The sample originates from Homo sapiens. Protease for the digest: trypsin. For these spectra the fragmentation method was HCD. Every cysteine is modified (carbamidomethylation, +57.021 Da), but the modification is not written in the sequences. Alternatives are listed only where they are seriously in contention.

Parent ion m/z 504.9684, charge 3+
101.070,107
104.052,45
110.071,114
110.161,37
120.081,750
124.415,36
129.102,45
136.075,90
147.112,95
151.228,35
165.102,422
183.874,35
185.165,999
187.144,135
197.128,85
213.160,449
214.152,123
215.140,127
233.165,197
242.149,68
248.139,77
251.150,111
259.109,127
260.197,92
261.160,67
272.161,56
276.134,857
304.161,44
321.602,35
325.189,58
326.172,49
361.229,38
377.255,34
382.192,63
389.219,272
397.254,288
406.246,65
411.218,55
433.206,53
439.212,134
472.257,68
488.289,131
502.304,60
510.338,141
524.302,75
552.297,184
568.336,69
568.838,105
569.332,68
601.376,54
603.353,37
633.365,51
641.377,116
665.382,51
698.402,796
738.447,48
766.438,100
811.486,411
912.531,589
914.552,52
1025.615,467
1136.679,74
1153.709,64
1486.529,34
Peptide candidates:
1. VLFQLTLGMLHLK (99%)
Modified residues: none | Formula: C72H121N17O16S | Calculated monoisotopic mass: 1511.8898 Da | Precursor mass error: -4.2 ppm | Bond coverage: 10 of 12 | Source protein: Small G protein signaling modulator 3 (SGSM3, Q96HU1) | Location: 308-320 | Protein's organism: Homo sapiens | Measured neutral mass: 1511.883 Da
Identified fragments: y1 (147.11), y2 (260.20), y3 (397.25), y4 (510.34), y5 (641.38), y6 (698.40), y7 (811.49), y7^2 (406.25), y8 (912.53), y9 (1025.62), b2 (213.16), b4 (488.29), b5 (601.38), y1-18 (129.10), y10-18^2 (568.34), a2 (185.17), int(LT-28) (187.14), int(LT-18) (197.13), int(QL-28) (214.15), int(LT) (215.14), int(LF-28) (233.17), int(QL) (242.15), int(FQ-28) (248.14), int(LH) (251.15), int(LF) (261.16), int(TLG) (272.16), int(FQ) (276.13), int(MLH) (382.19), int(LFQ) (389.22), int(GMLH) (439.21), int(LFQL) (502.30), imm. Q (101.07), imm. M (104.05), imm. H (110.07), imm. F (120.08)